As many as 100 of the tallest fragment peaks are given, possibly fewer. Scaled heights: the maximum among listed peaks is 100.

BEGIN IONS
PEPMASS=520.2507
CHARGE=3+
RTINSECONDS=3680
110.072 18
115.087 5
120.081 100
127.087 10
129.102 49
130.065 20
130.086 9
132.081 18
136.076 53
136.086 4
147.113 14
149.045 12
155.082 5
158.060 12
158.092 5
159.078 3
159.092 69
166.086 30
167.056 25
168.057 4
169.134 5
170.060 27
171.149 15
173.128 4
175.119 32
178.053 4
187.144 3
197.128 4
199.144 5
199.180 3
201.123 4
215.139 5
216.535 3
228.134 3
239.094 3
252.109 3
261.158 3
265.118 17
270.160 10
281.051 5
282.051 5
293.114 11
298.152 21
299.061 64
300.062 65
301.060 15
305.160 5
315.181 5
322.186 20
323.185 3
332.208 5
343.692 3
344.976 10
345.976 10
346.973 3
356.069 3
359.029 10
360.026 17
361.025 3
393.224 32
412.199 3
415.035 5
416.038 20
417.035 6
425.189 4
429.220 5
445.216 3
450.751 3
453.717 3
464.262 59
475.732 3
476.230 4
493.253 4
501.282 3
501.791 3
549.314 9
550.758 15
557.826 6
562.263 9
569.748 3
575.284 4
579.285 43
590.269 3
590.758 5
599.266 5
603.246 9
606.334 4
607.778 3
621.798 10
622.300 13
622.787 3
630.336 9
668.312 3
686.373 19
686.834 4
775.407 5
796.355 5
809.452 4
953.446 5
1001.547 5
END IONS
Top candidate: WKNFPSPVDAAFR and an aluminium ion in place of three protons (+23.958 Da), position not fixed by the fragments
Posterior probability: 90%
From protein: Hemopexin (HPX, P02790)
Explained peaks: y1 +R (175.12) | y2 +F (322.19) | y3 +A (393.22) | y4 +A (464.26) | y5 +D[+23.9581] (603.25) | y11++ (622.79) | y12++ +K (686.83) | b2 +WK (315.18) | b2++ (158.09) | b3 +N (429.22) | y2-NH3 (305.16) | b2-NH3 (298.15) | b3-NH3 (412.20) | imm(F) (120.08) | imm(W) (159.09)

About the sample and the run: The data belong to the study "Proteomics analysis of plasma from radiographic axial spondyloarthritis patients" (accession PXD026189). In terms of species, the sample is from Homo sapiens. Plasma depleted of six abundant proteins (Hu6 affinity cartridge), short SDS-PAGE migration, single band excised, trypsin digestion, label-free LC-MS/MS on Q Exactive HF. Digestion: trypsin. Note that the instrument was Q Exactive HF.